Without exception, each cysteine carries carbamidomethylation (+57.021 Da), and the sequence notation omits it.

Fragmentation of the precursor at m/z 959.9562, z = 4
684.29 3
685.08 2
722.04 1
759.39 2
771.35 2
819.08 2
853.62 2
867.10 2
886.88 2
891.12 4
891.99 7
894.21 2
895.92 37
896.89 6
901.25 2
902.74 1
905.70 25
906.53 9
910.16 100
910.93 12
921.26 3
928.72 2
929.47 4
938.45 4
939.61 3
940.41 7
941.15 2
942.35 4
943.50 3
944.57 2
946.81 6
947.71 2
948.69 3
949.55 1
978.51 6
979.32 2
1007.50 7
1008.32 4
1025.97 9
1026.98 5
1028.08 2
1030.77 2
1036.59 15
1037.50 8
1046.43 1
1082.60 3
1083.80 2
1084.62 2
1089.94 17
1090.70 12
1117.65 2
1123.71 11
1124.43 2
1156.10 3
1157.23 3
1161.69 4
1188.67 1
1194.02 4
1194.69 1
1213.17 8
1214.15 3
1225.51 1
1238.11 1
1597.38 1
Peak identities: 1025.97 = y18^2+, 1082.60 = y19^2+, 1036.59 = y28^3+, 1089.94 = y29^3+, 1123.71 = y30^3+
Leading candidate: SLGPNTCSSN[+0.9840]GSSLYFIHGPNLYCYSSIDKLNAAK (likely); else SLGPN[+0.9840]TCSSNGSSLYFIHGPNLYCYSSIDKLNAAK (long shot); else SLGPNTCSSNGSSLYFIHGPNLYCYSSIDKLNAAK as its M+1 isotope (long shot)
From protein: Hemopexin (Hpx, Q91X72); Residues: 410-444; Protein's organism: Mus musculus

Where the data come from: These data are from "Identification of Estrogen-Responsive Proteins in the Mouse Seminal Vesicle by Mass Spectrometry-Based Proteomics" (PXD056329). The sample comes from Mus musculus. The sample: strain: CD-1; material: seminal vesicle; health: orchidectomized; treatment: vehicle (corn oil); time: 5 days daily injection, 24 h after last dose. Protease: trypsin. Tandem mass spectra were obtained on LTQ Orbitrap Velos. Fragment m/z values are accurate only to about 0.5.